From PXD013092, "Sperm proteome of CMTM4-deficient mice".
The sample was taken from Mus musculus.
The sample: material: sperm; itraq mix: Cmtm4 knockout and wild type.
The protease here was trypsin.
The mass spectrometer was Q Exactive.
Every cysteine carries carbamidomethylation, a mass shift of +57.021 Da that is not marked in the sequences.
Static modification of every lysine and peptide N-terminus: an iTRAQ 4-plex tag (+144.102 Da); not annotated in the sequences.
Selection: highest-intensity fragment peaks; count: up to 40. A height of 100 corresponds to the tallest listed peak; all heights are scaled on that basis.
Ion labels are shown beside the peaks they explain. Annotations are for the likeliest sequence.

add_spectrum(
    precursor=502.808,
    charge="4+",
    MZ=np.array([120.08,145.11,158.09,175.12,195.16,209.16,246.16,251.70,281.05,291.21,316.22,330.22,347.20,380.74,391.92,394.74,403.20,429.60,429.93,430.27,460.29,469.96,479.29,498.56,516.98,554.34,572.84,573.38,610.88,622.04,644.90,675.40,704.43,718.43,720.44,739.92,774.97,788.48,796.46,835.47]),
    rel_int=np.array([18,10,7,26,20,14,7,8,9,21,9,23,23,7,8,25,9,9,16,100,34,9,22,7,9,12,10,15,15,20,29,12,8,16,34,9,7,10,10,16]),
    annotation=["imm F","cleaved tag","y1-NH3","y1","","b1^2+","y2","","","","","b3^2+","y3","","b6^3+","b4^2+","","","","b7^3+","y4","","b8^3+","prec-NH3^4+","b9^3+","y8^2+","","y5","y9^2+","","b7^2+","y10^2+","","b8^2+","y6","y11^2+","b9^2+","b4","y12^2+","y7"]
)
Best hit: KIEEIKDFLLTAR
ID confidence: 99%
Lower-ranked matches: none
Mods: only the fixed ones
Elemental formula: C84[13C]9H158N21[15N]3O24
Monoisotopic mass: 2007.2094 Da
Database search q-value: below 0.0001
Taxon: Mus musculus
Precursor neutral mass: 2007.203 Da
Residues whose order the peaks leave open: none